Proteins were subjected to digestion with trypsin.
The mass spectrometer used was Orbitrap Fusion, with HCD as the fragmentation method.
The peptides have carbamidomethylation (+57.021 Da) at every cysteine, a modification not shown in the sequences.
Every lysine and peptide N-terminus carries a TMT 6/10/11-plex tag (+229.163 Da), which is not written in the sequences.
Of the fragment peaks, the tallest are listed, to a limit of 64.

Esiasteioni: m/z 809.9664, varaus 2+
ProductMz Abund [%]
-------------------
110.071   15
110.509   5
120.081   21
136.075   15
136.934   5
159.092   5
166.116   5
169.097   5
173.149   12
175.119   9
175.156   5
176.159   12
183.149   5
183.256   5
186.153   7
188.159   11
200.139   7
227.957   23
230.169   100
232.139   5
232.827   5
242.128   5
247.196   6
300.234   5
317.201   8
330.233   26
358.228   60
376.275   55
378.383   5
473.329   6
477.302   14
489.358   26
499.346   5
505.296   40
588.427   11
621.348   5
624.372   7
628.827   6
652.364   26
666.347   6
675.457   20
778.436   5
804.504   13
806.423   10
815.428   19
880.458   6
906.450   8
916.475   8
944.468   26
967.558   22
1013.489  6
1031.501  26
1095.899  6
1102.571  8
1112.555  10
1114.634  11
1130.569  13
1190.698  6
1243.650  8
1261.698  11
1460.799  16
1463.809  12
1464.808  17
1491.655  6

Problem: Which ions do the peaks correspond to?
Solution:
cleaved tag 230.169
b1 358.228
y1 376.275
b2 505.296
a1 330.233
b6 1031.501
b5 944.468
b3 652.364
y2 489.358
y6 967.558
imm. F 120.081
y4 675.457
b4 815.428
imm. Y 136.075
a2 477.302
y5 804.504
b7 1130.569
y8 1261.698
y3 588.427
y7 1114.634
b7-H2O 1112.555
a5 916.475
a7 1102.571
b8 1243.650
a3 624.372
b6-H2O 1013.489

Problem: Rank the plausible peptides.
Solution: QFFYESVLK [high, 99%]

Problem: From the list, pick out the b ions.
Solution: b1, b2, b3, b4, b5, b6, b7 and b8.